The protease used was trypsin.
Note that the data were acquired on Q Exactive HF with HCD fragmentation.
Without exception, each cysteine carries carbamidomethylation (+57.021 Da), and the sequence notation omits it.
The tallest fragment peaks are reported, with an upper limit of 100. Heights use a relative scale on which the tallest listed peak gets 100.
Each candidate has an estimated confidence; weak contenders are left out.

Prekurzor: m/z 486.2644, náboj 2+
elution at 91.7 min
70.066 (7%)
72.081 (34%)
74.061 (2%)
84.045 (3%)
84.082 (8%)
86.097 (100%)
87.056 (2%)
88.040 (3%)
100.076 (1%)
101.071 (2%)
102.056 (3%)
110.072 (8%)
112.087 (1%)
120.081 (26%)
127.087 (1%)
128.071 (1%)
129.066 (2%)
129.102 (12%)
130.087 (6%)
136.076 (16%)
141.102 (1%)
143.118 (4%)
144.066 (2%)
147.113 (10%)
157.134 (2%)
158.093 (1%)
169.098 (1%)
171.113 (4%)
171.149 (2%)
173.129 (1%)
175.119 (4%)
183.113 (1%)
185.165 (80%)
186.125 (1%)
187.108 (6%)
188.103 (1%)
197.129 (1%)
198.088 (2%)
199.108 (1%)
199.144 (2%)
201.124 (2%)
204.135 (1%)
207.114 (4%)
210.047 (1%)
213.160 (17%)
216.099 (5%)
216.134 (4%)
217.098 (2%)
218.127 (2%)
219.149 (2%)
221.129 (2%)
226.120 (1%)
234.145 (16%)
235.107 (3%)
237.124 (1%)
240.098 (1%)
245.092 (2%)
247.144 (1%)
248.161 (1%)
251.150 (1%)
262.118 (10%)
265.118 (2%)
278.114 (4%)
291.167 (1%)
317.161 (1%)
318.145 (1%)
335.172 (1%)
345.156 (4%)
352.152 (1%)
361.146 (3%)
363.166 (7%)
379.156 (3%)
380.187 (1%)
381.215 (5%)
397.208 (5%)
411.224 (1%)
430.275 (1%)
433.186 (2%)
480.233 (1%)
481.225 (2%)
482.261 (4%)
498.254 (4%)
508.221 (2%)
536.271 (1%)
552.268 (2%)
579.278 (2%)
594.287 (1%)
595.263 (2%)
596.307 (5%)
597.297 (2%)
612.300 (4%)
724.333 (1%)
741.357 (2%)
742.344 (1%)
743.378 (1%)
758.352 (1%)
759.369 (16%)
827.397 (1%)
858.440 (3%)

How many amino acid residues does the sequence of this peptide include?
Residue count: 8.

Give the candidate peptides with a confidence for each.
IVYNAYTK 0.99

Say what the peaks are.
72.081,V immonium
74.061,T immonium
84.082,K-NH3 immonium
86.097,L/I immonium
87.056,N immonium
129.102,y1-H2O
130.087,y1-NH3
136.076,Y immonium
147.113,y1
185.165,a2
207.114,int(AY-CO)
213.160,b2
235.107,int(AY)
237.124,int(YT-CO)
248.161,y2
265.118,int(YT)
278.114,int(YN)
380.187,y6^2
411.224,y3
482.261,y4
579.278,y5-NH3
596.307,y5
741.357,y6-H2O
742.344,y6-NH3
759.369,y6
858.440,y7

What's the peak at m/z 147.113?
Identity of m/z 147.113: y1 - the last residue (K), charge 1+.

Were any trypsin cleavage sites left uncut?
No site was missed.

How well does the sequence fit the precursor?
The error is +1.9 ppm, given a calculated m/z of 486.2635.